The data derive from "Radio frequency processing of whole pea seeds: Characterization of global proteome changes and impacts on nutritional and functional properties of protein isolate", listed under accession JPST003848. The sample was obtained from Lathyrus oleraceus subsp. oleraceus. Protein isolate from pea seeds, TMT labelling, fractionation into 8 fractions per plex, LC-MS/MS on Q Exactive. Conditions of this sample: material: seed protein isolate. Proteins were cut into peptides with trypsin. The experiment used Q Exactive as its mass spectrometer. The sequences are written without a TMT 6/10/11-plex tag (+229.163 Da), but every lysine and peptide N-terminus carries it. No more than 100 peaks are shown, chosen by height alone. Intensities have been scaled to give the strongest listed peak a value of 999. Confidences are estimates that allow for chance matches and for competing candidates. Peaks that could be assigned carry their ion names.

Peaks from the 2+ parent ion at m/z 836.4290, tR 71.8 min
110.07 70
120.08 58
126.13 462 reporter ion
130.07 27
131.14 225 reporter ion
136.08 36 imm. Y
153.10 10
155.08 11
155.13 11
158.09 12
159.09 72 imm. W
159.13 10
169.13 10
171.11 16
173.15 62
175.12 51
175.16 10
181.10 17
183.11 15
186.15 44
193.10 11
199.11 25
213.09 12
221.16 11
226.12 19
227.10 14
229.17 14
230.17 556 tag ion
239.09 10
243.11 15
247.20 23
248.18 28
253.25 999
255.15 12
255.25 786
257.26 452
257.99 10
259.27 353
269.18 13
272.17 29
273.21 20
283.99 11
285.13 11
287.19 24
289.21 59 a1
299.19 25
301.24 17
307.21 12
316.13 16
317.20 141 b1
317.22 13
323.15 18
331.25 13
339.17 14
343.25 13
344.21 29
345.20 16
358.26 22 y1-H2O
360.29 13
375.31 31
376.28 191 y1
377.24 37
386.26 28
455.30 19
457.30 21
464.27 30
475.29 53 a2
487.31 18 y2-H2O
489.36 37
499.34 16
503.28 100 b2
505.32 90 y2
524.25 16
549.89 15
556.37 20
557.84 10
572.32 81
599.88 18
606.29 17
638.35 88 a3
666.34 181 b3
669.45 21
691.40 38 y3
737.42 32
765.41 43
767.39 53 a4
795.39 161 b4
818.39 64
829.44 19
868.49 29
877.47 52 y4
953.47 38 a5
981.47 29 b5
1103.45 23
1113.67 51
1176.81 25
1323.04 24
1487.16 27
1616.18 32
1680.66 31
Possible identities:
* SWYEWWEK (0.99)
Mods: only the fixed ones
Calculated mass: 1670.8499 Da
Explained intensity: 38%
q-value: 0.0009
Source protein: Valine--tRNA ligase, mitochondrial (KIW84_065453, A0A9D4WEE0)
Location: 104-111
Protein's organism: Pisum sativum